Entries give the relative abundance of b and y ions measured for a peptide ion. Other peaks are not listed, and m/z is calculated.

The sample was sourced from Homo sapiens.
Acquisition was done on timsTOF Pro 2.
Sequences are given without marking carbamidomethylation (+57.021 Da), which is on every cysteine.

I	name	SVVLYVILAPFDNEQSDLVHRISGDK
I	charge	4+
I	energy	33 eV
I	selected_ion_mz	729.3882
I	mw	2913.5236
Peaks
286.176/81[b3] 399.260/54[b4] 512.799/6[y9²⁺]
562.324/100[b5] 661.392/56[b6] 774.476/43[b7]
856.914/52[y15²⁺] 887.560/33[b8] 911.506/58[y8]
930.448/86[y16²⁺] 978.974/68[y17²⁺] 1014.493/62[y18²⁺]
1071.035/55[y19²⁺] 1202.718/25[b11]

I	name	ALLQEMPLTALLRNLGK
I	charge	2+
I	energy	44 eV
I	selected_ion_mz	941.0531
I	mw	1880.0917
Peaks
298.213/79[b3] 426.271/40[b4] 431.261/58[y4]
555.314/100[b5] 587.362/42[y5] 686.354/25[b6]
700.446/58[y6] 813.531/62[y7] 884.568/52[y8]
985.615/44[y9] 997.539/27[b9] 1068.576/48[b10]
1098.699/33[y10] 1195.752/89[y11] 1326.793/57[y12]
1455.835/30[y13]

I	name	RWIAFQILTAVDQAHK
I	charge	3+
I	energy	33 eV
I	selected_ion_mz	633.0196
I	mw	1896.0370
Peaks
284.172/50[y2] 384.704/38[y7²⁺] 401.722/69[b6²⁺]
435.227/42[y8²⁺] 456.272/51[b3] 458.264/65[b7²⁺]
527.309/77[b4] 565.329/54[b9²⁺] 598.294/23[y5]
674.377/23[b5] 697.363/30[y6] 768.400/52[y7]
802.436/61[b6] 807.444/30[b14²⁺] 869.448/100[y8]
915.520/53[b7] 982.532/13[y9] 1028.604/44[b8]
1095.616/32[y10] 1200.689/26[b10]

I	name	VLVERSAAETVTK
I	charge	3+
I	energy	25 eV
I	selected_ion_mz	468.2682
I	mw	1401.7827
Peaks
481.767/71[y9²⁺] 546.288/100[y10²⁺] 595.822/64[y11²⁺]
652.364/61[y12²⁺] 806.425/27[y8]